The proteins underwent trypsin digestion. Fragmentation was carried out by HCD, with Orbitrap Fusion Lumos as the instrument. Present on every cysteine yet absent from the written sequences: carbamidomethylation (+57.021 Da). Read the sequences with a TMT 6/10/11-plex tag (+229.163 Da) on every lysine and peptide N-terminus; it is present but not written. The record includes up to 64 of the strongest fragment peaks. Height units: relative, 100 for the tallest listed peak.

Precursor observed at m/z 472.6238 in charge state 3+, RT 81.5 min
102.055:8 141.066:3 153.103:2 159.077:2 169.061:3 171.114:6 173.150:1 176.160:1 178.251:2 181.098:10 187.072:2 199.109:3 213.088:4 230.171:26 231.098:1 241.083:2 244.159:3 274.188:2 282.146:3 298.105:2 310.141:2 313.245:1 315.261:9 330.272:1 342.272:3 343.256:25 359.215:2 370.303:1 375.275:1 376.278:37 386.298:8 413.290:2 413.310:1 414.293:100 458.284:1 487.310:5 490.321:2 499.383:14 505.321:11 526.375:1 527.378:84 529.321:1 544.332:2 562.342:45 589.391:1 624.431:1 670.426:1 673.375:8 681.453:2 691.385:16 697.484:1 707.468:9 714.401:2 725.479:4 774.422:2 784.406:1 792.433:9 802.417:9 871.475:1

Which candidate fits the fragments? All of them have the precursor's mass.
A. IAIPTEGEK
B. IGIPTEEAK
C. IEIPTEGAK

Answer A: IAIPTEGEK.

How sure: high
Fragment assignments: 102.055 is imm. E, 159.077 is internal EG-CO, 169.061 is internal EG-H2O, 171.114 is internal PT-CO, 181.098 is internal PT-H2O, 187.072 is internal EG, 199.109 is internal PT, 213.088 is internal TE-H2O, 230.171 is tag ion, 231.098 is internal TE, 244.159 is y(2)-H2O^2, 315.261 is a(1), 343.256 is b(1), 376.278 is y(1), 386.298 is a(2), 414.293 is b(2), 487.310 is y(2)-H2O, 499.383 is a(3), 505.321 is y(2), 527.378 is b(3), 544.332 is y(3)-H2O, 562.342 is y(3), 624.431 is b(4), 673.375 is y(4)-H2O, 691.385 is y(4), 697.484 is a(5), 707.468 is b(5)-H2O, 725.479 is b(5), 774.422 is y(5)-H2O, 792.433 is y(5), 871.475 is y(6)-H2O